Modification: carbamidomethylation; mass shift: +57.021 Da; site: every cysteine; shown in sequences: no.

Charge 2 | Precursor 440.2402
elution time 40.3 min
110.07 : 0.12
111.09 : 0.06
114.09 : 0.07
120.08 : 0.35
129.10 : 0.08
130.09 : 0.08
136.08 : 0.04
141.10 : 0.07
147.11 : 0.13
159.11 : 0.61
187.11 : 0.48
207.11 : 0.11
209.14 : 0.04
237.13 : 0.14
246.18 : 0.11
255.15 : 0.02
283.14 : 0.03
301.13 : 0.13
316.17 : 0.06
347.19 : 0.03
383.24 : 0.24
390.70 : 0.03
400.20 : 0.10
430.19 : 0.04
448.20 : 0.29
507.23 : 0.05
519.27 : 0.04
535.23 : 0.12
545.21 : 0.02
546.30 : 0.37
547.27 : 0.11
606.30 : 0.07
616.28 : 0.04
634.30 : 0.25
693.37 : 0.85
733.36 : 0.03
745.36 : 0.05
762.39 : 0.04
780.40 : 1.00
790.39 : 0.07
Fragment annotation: y1+ +K (147.11), y2+ +V (246.18), y3+ +H (383.24), y4+ +Y (546.30), y5+ +F (693.37), y5++ (347.19), y6+ +S (780.40), y6++ (390.70), b2+ +VS (187.11), b5+ +FYH (634.30), b6+ +V (733.36), y1-H2O+ (129.10), y1-NH3+ (130.09), y6-H2O+ (762.39), b3-H2O+ (316.17), b5-H2O+ (616.28), a2+ (159.11), a5+ (606.30), int. HV-CO (209.14), int. HV (237.13), int. YH (301.13), int. YHV (400.20), int. FYH (448.20), int. SFYH (535.23), int. FYHV (547.27), imm(H) (110.07), imm(F) (120.08), imm(Y) (136.08)
Top candidate: VSFYHVK (prob. 99%)
Modifications: none; Chemical formula: C43H62N10O10; Calculated monoisotopic mass: 878.4650 Da; Precursor mass error: +0.9 ppm; Share of listed intensity explained: 90%; Species: Homo sapiens; Observed mass: 878.466 Da; Order not shown by the fragments: none

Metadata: The sample analysed here came from Homo sapiens. Fragmentation was done with HCD.